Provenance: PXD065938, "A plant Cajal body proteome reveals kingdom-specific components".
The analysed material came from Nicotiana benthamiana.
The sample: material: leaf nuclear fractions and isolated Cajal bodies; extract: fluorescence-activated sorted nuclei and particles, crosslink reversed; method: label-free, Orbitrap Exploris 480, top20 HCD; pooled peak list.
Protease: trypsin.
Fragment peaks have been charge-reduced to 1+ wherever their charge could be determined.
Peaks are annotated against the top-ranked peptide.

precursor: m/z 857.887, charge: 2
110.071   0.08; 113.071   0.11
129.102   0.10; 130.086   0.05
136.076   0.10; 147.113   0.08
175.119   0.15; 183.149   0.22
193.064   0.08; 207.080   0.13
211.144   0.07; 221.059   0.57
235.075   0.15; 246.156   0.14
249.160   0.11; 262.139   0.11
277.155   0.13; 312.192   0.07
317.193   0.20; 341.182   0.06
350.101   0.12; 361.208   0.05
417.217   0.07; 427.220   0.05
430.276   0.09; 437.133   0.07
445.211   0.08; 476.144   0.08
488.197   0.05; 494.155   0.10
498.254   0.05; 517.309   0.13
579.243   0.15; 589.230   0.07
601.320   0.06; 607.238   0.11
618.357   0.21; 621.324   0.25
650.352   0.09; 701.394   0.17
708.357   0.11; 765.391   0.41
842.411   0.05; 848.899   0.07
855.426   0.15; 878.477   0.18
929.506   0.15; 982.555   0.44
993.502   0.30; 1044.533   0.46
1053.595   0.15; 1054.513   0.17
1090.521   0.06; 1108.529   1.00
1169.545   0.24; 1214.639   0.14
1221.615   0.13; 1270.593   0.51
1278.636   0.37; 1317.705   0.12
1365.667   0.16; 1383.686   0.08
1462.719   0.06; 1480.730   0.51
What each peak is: y1 +R 175.12, y2 +A 246.16, y3 +A 317.19, y4 +L 430.28, y5 +S 517.31, y6 +T 618.36, y7 +M[+15.9949] 765.39, y8 +I 878.48, y9 +D 993.50, y10 +D 1108.53, y11 +I 1221.62, y12 +G 1278.64, y13 +S 1365.67, b2 +GM[+31.9898] 221.06, b3 +E 350.10, b4 +S 437.13, b5 +G 494.16, b6 +I 607.24, y7-CH4SO 701.39, y9-CH4SO 929.51, y10-CH4SO 1044.53, y10-H2O 1090.52, y12-CH4SO 1214.64, b5-H2O 476.14, b6-H2O 589.23, a2 193.06, a6 579.24
Top candidate: GM[+31.9898]ESGIDDIM[+15.9949]TSLAAR
Certainty: probable, 85%
Other candidates: none
Mods: dioxidation on M2 and oxidation on M10; Molecular formula: C67H115N19O29S2; Theoretical neutral mass: 1713.7550 Da; Explained intensity: 54%; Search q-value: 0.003; Neutral mass: 1713.759 Da